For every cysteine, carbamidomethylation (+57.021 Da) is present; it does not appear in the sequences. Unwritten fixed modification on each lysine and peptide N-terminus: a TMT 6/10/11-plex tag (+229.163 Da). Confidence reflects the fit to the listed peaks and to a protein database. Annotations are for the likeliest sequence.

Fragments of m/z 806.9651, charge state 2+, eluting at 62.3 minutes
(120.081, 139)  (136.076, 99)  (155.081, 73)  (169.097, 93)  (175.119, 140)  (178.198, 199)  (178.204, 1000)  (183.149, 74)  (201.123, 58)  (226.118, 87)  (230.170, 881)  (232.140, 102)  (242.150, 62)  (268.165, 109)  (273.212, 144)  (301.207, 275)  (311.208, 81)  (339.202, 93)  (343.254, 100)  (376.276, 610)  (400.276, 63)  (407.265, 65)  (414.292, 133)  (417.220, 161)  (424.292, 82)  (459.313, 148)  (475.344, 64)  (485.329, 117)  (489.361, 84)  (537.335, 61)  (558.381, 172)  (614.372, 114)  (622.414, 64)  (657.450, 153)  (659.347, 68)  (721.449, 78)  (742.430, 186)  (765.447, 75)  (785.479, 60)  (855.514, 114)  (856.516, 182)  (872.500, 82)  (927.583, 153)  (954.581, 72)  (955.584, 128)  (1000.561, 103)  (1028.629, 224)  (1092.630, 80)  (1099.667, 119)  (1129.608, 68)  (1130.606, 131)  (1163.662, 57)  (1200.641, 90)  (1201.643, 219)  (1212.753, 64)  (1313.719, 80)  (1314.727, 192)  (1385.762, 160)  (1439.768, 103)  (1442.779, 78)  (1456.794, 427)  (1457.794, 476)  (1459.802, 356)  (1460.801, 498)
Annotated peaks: {"175.119": "y1", "230.170": "whole tag", "232.140": "y2", "273.212": "a1", "301.207": "b1", "414.292": "b2", "417.220": "y4", "485.329": "b3", "614.372": "b4", "659.347": "y6", "742.430": "b5", "855.514": "b6", "954.581": "b7"}
Peptide: ALAEQLVLEANGR [0.99]
Mods: only the fixed ones
Calculated mass: 1611.9147 Da
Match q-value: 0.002

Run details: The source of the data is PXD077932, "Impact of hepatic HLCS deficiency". Sampled organism(s): Mus musculus. Conditions of this sample: run type: fraction series; material: liver; genotype: Hlcs floxed; time: 24 h fasted; tmt mix: eGFP-injected control and iCre-injected Hlcs liver knockout; fraction: 4. The digesting enzyme was trypsin. MS2 spectra: HCD, acquired on Orbitrap Fusion Lumos.